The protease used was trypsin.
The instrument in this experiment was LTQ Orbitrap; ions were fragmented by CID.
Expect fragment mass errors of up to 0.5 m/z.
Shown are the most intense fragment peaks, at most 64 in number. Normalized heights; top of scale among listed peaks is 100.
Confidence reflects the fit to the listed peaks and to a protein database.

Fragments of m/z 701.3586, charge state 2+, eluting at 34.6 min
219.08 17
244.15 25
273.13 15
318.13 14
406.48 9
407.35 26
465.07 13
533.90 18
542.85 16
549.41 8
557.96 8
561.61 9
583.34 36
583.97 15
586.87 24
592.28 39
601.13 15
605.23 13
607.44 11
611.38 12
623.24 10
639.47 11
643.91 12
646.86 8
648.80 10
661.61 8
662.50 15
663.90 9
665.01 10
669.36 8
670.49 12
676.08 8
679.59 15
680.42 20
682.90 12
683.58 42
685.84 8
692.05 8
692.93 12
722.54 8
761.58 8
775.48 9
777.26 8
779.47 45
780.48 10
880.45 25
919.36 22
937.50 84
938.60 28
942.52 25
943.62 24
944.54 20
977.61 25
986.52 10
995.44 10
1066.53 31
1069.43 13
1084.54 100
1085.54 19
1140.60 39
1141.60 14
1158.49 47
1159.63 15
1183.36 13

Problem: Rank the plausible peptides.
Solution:
1. FAVFGTGDSIYPK, probability 99%

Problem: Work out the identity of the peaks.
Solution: {"219.08": "b2+", "244.15": "y2+", "318.13": "b3+", "407.35": "y3+", "542.85": "y10++", "583.34": "y11-H2O++", "592.28": "y11++", "605.23": "b6-H2O+", "607.44": "y5+", "623.24": "b6+", "680.42": "b7+", "761.58": "y7-H2O+", "779.47": "y7+", "780.48": "y7+ M+1", "880.45": "y8+", "937.50": "y9+", "938.60": "y9+ M+1", "995.44": "b10+", "1084.54": "y10+", "1085.54": "y10+ M+1", "1140.60": "b11-H2O+", "1141.60": "b11-H2O+ M+1", "1158.49": "b11+", "1159.63": "b11+ M+1"}

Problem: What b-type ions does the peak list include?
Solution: b2, b3, b6, b7, b10 and b11.

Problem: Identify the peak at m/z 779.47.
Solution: mz=779.47; ion=y7+; description=the last 7 residues (GDSIYPK), charge 1+